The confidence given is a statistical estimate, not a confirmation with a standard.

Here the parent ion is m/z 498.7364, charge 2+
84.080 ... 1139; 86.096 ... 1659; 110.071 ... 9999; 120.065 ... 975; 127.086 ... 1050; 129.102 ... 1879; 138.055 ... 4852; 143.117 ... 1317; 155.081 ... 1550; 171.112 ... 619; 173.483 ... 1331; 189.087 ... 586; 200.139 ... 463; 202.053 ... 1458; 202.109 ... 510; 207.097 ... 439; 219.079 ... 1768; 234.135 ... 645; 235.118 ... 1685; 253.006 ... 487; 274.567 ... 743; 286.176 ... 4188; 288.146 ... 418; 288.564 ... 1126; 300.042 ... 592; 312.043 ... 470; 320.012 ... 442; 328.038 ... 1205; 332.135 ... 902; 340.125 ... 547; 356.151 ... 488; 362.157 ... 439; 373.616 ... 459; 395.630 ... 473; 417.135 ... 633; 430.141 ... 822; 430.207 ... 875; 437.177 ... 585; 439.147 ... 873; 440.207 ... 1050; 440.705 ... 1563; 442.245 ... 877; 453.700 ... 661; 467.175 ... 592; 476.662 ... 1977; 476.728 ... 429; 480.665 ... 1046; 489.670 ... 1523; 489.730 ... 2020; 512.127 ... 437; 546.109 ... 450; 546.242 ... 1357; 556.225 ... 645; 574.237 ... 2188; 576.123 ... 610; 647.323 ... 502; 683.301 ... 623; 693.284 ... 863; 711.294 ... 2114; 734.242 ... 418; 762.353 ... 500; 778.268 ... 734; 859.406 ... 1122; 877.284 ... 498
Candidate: HPDSHHPGL
Reliability: 99%
Molecular formula: C43H61N15O13
Monoisotopic mass: 995.4573 Da
Error: +0.9 ppm
Share of listed intensity explained: 48%
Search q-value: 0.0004
Protein: Endothelial transcription factor GATA-2 (GATA2, P23769)
Precursor neutral mass: 995.458 Da
Annotated peaks:
  286.176 y_3
  647.323 y_6
  762.353 y_7
  859.406 y_8
  430.207 y_8^2
  235.118 b_2
  437.177 b_4
  574.237 b_5
  711.294 b_6
  356.151 b_6^2
  171.112 y_2-H2O
  332.135 b_3-H2O
  556.225 b_5-H2O
  693.284 b_6-H2O
  546.242 a_5
  683.301 a_6
  489.730 prec-H2O^2
  127.086 int(PG-CO)
  155.081 int(PG)
  340.125 int(DSH)
  362.157 int(SHH)
  86.096 imm L/I
  110.071 imm H

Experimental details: In terms of species, the sample is from Homo sapiens. Sample details: run type: fraction series; strain: SK-N-MC expressing HLA-A*02:01; material: cells; health: Ewing sarcoma; treatment: interferon gamma; dose: 100 IU/mL; time: 24 h; extract: HLA class I peptides (bb7.2 immunoprecipitation); fraction: 10. Measurement was carried out with no protease digestion. Acquired on Orbitrap Fusion with HCD.